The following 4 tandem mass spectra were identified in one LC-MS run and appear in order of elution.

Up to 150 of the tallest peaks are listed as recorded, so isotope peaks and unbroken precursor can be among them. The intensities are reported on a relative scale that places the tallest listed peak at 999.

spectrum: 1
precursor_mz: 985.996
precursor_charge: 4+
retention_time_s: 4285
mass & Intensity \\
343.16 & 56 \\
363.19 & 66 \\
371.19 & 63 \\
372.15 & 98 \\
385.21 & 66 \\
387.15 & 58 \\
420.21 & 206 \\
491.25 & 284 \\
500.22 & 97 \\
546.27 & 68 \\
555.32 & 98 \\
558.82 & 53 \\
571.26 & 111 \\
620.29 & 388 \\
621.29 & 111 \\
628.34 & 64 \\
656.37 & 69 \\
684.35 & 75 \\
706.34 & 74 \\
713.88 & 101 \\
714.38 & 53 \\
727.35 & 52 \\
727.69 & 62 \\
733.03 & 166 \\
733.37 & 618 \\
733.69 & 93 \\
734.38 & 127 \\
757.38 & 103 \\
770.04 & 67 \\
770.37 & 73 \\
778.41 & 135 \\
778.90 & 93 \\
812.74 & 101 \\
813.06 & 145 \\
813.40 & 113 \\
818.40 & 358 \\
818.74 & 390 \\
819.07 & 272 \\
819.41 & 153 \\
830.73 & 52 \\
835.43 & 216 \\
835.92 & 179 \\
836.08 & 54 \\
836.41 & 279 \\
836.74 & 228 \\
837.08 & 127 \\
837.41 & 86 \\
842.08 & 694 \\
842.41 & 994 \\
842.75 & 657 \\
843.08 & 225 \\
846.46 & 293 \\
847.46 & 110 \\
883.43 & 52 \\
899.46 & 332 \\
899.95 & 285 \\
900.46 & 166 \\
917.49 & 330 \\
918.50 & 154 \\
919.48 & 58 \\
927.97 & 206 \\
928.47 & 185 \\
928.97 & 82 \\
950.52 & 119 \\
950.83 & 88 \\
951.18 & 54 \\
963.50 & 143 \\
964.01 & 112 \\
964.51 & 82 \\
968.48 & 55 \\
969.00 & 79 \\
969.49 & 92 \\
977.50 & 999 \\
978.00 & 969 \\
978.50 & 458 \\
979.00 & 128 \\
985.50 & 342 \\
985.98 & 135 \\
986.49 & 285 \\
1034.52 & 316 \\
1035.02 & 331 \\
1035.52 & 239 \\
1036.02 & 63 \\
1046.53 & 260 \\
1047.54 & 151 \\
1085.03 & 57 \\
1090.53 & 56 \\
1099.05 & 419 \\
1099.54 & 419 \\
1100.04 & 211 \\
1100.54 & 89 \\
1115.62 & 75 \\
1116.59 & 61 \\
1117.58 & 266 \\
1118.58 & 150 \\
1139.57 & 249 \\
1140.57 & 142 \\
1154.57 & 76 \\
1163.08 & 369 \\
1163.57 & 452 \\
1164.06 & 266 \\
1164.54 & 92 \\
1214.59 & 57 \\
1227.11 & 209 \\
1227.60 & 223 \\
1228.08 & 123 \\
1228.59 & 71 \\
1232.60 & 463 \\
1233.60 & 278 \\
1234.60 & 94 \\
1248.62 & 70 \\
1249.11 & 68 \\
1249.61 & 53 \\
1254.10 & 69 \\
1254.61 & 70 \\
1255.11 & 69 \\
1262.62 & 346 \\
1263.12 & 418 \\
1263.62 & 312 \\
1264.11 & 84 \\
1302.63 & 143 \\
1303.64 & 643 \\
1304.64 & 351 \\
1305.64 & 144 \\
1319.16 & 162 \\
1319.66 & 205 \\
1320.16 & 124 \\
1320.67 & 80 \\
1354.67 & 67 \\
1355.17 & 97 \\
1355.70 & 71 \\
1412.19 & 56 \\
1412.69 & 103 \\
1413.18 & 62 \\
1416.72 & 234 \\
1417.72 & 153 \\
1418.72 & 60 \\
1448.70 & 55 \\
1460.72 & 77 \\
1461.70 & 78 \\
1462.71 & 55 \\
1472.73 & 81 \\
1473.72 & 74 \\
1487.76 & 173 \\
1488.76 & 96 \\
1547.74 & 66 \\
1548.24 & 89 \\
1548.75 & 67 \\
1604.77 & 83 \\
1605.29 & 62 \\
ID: RLC[Carbamidomethyl]ISLVQANRDENQGVNEQQALADAEALIEAGESK as its M+1 isotope (prob. 98%)
Mods: carbamidomethylation on C3 | Share of listed intensity explained: 76%
Ions assigned: int. VNE 343.16; y3 363.19; int. ALAD 371.19; int. ENQ 372.15; int. AEAL 385.21; int. ADAE 387.15; y4 420.21; y5 491.25; y6 620.29; y6 isotope 621.29; b11++ 656.37; b12++ 713.88; b12++ isotope 714.38; b19+++ 733.03; y7 733.37; y7 isotope 734.38; b13++ 778.41; b13++ isotope 778.90; b21+++ 818.40; b21+++ isotope 818.74; b21+++ 2nd isotope 819.07; b21+++ 3rd isotope 819.41; b14++ 835.43; b14++ isotope 835.92; b22+++ 842.08; b22+++ isotope 842.41; b22+++ 2nd isotope 842.75; b22+++ 3rd isotope 843.08; y8 846.46; y8 isotope 847.46; b15++ 899.46; b15++ isotope 899.95; b15++ 2nd isotope 900.46; y9 917.49; y9 isotope 918.50; b16++ 927.97; b16++ isotope 928.47; b16++ 2nd isotope 928.97; b17-NH3++ 969.00; b17++ 977.50; b17++ isotope 978.00; b17++ 2nd isotope 978.50; b17++ 3rd isotope 979.00; b18++ 1034.52; b18++ isotope 1035.02; b18++ 2nd isotope 1035.52; b18++ 3rd isotope 1036.02; y10 1046.53; y10 isotope 1047.54; b19-NH3++ 1090.53; b19++ 1099.05; b19++ isotope 1099.54; b19++ 2nd isotope 1100.04; b19++ 3rd isotope 1100.54; y11 1117.58; y11 isotope 1118.58; b20-NH3++ 1154.57; b20++ 1163.08; y12-H2O 1214.59; b21++ 1227.11; b21++ isotope 1227.60; y12 1232.60; y12 isotope 1233.60; y12 2nd isotope 1234.60; b22-NH3++ 1254.10; b22-NH3++ isotope 1254.61; b22-NH3++ 2nd isotope 1255.11; b22++ 1262.62; b22++ isotope 1263.12; b22++ 2nd isotope 1263.62; y13 1303.64; y13 isotope 1304.64; y13 2nd isotope 1305.64; b23++ 1319.16; b23++ isotope 1319.66; b23++ 2nd isotope 1320.16; b23++ 3rd isotope 1320.67; b24++ 1354.67; b24++ isotope 1355.17; b25++ 1412.19; b25++ isotope 1412.69; y14 1416.72; y14 isotope 1417.72; y14 2nd isotope 1418.72; y15 1487.76; y15 isotope 1488.76; b28++ 1547.74; b28++ isotope 1548.24

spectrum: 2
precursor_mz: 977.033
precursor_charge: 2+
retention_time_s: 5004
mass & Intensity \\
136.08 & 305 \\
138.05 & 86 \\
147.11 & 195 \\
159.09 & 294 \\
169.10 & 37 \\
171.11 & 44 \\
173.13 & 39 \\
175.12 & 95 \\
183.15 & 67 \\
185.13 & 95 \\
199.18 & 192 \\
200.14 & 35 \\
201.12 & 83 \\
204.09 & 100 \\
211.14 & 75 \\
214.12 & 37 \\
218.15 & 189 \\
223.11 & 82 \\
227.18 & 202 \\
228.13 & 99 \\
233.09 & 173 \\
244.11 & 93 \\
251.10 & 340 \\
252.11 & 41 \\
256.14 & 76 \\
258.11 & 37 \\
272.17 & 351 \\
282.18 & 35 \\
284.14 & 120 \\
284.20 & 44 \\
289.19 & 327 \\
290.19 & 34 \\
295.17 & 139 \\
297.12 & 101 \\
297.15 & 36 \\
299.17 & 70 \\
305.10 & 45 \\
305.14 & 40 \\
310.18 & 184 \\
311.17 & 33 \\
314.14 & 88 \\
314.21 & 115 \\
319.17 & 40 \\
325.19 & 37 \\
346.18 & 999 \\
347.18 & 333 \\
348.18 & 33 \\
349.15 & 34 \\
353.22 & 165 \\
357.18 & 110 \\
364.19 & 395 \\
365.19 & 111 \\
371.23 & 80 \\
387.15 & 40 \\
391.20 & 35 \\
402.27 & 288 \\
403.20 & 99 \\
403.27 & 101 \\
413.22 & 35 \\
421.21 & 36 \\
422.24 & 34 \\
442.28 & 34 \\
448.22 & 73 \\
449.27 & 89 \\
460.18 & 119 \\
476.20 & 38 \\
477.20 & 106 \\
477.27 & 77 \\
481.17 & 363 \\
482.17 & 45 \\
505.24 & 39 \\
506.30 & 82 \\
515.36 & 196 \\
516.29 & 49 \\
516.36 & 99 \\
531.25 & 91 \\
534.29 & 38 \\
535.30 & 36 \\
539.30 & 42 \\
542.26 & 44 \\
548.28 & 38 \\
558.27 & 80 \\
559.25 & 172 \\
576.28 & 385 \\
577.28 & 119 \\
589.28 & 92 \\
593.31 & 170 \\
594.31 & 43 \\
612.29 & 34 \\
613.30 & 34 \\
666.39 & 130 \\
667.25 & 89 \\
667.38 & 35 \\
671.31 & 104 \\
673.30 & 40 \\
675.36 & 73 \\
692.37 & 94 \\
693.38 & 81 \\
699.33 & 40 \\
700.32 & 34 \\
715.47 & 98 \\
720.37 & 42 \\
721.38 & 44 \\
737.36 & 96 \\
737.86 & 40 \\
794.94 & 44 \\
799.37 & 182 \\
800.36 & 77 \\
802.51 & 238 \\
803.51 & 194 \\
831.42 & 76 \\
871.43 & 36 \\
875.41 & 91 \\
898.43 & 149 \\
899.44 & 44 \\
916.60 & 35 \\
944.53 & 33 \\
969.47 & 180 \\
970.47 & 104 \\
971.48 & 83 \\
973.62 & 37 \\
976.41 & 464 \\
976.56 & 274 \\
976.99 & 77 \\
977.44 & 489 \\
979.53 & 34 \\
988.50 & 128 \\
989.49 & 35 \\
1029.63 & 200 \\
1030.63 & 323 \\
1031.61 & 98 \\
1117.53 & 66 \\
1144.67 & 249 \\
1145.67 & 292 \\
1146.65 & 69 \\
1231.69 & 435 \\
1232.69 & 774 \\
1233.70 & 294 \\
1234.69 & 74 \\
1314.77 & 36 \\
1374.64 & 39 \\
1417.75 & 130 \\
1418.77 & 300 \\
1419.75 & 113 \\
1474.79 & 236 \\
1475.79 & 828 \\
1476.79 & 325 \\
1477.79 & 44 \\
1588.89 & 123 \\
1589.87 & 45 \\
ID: YSLLGWSDGGISSIILAAK as its M+2 isotope (prob. 99%)
Mods: none | Share of listed intensity explained: 50%
Ions assigned: immonium Y 136.08; y1 147.11; immonium W 159.09; y2-H2O 200.14; y2-NH3 201.12; y2 218.15; a2 223.11; int. GGI 228.13; b2-H2O 233.09; b2 251.10; b2 isotope 252.11; int. LLG 284.20; y3 289.19; y3 isotope 290.19; int. SLL 314.21; b3-H2O 346.18; b3-H2O isotope 347.18; b3-H2O 2nd isotope 348.18; b3 364.19; b3 isotope 365.19; int. SLLG 371.23; y4 402.27; y4 isotope 403.27; a4 449.27; b4 477.27; a5 506.30; y5 515.36; b5-H2O 516.29; y5 isotope 516.36; b5 534.29; b5 isotope 535.30; y7 715.47; b6 720.37; b6 isotope 721.38; y8 802.51; y8 isotope 803.51; y11 1029.63; y11 isotope 1030.63; y12 1144.67; y12 isotope 1145.67; y13 1231.69; y13 isotope 1232.69; y13 2nd isotope 1233.70; y13 3rd isotope 1234.69; y15 1474.79; y15 isotope 1475.79; y15 2nd isotope 1476.79; y15 3rd isotope 1477.79

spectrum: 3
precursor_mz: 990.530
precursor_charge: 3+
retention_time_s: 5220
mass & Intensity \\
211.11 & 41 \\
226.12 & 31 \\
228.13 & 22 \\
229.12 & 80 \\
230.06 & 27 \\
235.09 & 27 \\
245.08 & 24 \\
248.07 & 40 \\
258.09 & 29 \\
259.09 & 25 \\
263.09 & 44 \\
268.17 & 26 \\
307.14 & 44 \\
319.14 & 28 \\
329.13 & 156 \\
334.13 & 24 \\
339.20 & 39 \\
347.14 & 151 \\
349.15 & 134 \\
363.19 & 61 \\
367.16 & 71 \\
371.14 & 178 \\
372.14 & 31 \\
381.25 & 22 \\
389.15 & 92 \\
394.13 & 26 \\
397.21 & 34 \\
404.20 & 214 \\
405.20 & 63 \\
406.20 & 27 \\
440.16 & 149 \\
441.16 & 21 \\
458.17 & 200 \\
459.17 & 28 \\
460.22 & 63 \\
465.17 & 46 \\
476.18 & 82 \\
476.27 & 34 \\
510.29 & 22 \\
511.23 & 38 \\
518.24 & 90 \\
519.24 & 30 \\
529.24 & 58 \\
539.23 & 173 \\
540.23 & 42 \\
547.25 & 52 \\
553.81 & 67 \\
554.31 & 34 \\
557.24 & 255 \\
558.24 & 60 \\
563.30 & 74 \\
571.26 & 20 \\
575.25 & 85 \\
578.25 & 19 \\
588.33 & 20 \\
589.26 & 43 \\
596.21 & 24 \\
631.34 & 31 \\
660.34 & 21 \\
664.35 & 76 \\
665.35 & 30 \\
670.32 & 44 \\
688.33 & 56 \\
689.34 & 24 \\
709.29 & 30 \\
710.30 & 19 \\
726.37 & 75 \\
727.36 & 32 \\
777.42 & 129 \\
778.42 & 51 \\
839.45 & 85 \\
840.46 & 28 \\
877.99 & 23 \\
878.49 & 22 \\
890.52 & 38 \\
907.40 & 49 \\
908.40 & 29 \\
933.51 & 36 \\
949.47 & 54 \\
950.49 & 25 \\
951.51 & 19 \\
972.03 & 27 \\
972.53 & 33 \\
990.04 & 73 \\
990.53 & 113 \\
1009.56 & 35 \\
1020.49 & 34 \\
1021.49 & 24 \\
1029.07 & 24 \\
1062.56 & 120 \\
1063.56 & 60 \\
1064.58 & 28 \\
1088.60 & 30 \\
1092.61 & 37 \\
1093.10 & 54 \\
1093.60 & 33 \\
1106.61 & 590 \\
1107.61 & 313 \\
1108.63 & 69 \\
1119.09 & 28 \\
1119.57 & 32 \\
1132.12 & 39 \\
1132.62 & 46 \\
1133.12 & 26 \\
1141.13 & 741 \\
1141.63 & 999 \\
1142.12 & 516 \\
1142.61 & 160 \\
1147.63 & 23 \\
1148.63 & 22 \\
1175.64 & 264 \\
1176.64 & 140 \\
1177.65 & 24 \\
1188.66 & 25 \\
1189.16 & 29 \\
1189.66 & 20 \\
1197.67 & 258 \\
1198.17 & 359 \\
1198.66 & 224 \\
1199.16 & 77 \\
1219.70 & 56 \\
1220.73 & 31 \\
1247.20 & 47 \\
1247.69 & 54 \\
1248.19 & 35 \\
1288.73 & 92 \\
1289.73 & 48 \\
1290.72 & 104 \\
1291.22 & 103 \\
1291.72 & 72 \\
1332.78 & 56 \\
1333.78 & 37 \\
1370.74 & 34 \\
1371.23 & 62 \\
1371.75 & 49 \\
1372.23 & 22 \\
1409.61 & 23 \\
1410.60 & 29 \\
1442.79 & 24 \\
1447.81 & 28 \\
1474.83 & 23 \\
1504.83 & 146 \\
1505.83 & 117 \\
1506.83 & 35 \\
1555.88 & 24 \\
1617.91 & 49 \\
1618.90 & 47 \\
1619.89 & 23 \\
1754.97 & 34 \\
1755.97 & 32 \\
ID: EVC[Carbamidomethyl]SVLPGALSTHIGDLIPGILYSLSEK as its M+1 isotope (prob. 99%)
Mods: carbamidomethylation on C3 | Share of listed intensity explained: 67%
Ions assigned: b2-H2O 211.11; int. PGA 226.12; b2 229.12; int. C[Carbamidomethyl]S-H2O 230.06; int. C[Carbamidomethyl]S 248.07; int. LPG 268.17; int. VC[Carbamidomethyl]S-H2O 329.13; int. LPGA 339.20; int. VC[Carbamidomethyl]S 347.14; y3 363.19; b3-H2O 371.14; b3-H2O isotope 372.14; int. LIPG 381.25; b3 389.15; b4-H2O 458.17; int. C[Carbamidomethyl]SVL 460.22; b4 476.18; y4 476.27; a5 547.25; y10++ 553.81; y10++ isotope 554.31; b5-H2O 557.24; b5-H2O isotope 558.24; y5 563.30; b5 575.25; a6 660.34; b6-H2O 670.32; b6 688.33; b6 isotope 689.34; y6 726.37; y6 isotope 727.36; y7 839.45; y7 isotope 840.46; y16++ 877.99; y16++ isotope 878.49; y18++ 972.03; y18++ isotope 972.53; y9 1009.56; y10-H2O 1088.60; y21++ 1092.61; y10 1106.61; y10 isotope 1107.61; y22-H2O++ 1132.12; y22-H2O++ isotope 1132.62; y22-H2O++ 2nd isotope 1133.12; y22++ 1141.13; y22++ isotope 1141.63; y22++ 2nd isotope 1142.12; y23-H2O++ 1188.66; y23-H2O++ isotope 1189.16; y23-H2O++ 2nd isotope 1189.66; y23++ 1197.67; y23++ isotope 1198.17; y23++ 2nd isotope 1198.66; y23++ 3rd isotope 1199.16; y11 1219.70; y24++ 1247.20; y24++ isotope 1247.69; y24++ 2nd isotope 1248.19; y25++ 1290.72; y25++ isotope 1291.22; y25++ 2nd isotope 1291.72; y12 1332.78; y12 isotope 1333.78; y26++ 1370.74; y26++ isotope 1371.23; y13 1447.81; y14 1504.83; y14 isotope 1505.83; y14 2nd isotope 1506.83; y15 1617.91; y15 isotope 1618.90; y16 1754.97; y16 isotope 1755.97

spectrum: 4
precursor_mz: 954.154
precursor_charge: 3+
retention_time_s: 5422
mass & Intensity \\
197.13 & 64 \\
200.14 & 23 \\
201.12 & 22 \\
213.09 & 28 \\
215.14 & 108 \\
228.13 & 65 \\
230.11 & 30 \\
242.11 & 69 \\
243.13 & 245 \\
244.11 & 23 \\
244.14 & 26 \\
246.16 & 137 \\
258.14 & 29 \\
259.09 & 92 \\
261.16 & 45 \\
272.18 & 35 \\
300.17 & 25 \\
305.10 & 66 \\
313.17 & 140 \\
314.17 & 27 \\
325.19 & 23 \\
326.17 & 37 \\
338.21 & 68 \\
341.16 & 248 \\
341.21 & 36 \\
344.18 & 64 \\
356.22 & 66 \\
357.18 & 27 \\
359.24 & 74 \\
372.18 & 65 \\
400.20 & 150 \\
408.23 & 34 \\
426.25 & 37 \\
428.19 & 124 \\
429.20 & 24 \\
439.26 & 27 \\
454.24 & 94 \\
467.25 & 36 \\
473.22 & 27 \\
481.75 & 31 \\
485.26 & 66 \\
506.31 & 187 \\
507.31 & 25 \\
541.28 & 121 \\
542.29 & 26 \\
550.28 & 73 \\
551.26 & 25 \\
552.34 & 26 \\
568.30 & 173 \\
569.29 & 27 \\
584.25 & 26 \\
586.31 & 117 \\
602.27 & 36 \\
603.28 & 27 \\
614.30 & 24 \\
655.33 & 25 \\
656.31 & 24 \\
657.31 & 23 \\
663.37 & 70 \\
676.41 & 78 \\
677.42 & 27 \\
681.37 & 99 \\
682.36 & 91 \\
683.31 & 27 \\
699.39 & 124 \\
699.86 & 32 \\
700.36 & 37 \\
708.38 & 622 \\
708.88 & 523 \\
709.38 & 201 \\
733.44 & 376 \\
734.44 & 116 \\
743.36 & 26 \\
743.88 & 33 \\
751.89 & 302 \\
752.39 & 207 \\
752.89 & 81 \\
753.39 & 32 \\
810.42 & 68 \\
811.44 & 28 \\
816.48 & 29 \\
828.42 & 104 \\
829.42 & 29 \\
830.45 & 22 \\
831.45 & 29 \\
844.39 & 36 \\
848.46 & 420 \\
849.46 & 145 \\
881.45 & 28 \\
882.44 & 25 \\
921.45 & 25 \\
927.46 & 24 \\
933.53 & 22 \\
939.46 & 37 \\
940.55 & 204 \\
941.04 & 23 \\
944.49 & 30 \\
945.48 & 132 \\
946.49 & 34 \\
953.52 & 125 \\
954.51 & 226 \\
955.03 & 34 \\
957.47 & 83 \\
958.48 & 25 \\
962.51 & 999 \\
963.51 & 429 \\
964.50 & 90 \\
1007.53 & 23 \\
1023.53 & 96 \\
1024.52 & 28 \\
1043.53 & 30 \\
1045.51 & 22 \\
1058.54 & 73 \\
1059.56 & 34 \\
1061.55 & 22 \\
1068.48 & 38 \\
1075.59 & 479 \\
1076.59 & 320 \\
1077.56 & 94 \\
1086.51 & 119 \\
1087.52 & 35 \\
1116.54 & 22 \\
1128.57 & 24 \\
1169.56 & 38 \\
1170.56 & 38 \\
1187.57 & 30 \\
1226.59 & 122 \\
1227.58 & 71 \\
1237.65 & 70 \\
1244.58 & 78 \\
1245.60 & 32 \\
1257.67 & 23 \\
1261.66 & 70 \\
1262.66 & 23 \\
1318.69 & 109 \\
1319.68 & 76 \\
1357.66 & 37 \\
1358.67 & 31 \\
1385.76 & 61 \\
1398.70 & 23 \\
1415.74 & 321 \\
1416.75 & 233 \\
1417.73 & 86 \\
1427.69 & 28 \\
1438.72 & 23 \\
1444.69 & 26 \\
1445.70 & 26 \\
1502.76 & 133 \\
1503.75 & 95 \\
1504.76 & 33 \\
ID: ELLETLEEETGISPGWINN[Deamidated]GGIFIAR as its M+1 isotope (prob. 90%)
Mods: deamidation on N19 | Share of listed intensity explained: 75%
Ions assigned: int. IN-CO 200.14; int. IS 201.12; a2 215.14; int. IN 228.13; int. SPG 242.11; b2 243.13; int. GW 244.11; b2 isotope 244.14; y2 246.16; int. GIS 258.14; int. EE 259.09; int. IF 261.16; b3-H2O 338.21; int. PGW 341.16; b3 356.22; y3 359.24; int. LEE 372.18; int. SPGW 428.19; int. SPGW isotope 429.20; int. PGWI 454.24; b4-H2O 467.25; int. ETLE 473.22; y9++ 481.75; b4 485.26; y4 506.31; y4 isotope 507.31; b5-H2O 568.30; b5 586.31; y6 676.41; y6 isotope 677.42; b6-H2O 681.37; int. PGWINN[Deamidated] 683.31; b6 699.39; y13-NH3++ 699.86; y13-NH3++ isotope 700.36; y13++ 708.38; y13++ isotope 708.88; y13++ 2nd isotope 709.38; y7 733.44; y7 isotope 734.44; y14++ 751.89; y14++ isotope 752.39; y14++ 2nd isotope 752.89; y14++ 3rd isotope 753.39; b7-H2O 810.42; b7 828.42; y8-NH3 831.45; y8 848.46; b8-H2O 939.46; y9-NH3 945.48; y9-NH3 isotope 946.49; b8 957.47; b8 isotope 958.48; y9 962.51; y9 isotope 963.51; y9 2nd isotope 964.50; y10 1075.59; y10 isotope 1076.59; b9 1086.51; b9 isotope 1087.52; y21-H2O++ 1128.57; b10-H2O 1169.56; b10-H2O isotope 1170.56; b10 1187.57; b11-H2O 1226.59; b11 1244.58; b11 isotope 1245.60; y11 1261.66; y11 isotope 1262.66; y12 1318.69; y12 isotope 1319.68; b12 1357.66; b12 isotope 1358.67; y13-NH3 1398.70; y13 1415.74; y13 isotope 1416.75; b13 1444.69; b13 isotope 1445.70; y14 1502.76; y14 isotope 1503.75; y14 2nd isotope 1504.76

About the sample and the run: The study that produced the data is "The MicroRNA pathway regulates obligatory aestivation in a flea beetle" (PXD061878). The sample material stems from Psylliodes chrysocephalus. Sample conditions: material: whole body, adult females (pool of 4). Peptides were produced with trypsin as the protease. Note that the data were acquired on Q Exactive with HCD fragmentation.